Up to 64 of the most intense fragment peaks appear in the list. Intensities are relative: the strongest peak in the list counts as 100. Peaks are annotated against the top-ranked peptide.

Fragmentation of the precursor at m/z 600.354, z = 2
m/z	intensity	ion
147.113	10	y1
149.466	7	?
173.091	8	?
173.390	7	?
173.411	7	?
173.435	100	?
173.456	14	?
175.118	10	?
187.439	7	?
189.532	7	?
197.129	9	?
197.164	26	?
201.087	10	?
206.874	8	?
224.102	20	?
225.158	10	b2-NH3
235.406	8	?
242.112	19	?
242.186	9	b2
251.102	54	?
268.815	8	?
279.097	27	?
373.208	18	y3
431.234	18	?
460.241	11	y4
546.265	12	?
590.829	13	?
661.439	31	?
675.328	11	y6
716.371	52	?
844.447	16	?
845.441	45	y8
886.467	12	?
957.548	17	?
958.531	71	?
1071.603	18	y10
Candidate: KIIGLTNSPEK (near certain, 99%)
PTMs: none | Chemical formula: C53H94N14O17 | Monoisotopic mass: 1198.6921 Da | Bond coverage: 7 of 10 | Species: Clostridioides difficile | Measured neutral mass: 1198.693 Da | Stretches of unproven order: G4-L5, T6-N7, P9-E10

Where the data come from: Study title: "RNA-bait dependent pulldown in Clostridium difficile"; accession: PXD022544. Sample organism: Clostridioides difficile 630. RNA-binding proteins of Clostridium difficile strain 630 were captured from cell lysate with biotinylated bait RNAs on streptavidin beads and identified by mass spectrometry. Recorded for this sample: strain: 630; material: cell lysate; extract: RNA-bait pull-down eluate (streptavidin beads). Protein digestion was performed with trypsin. Which instrument and fragmentation? Orbitrap Fusion and HCD.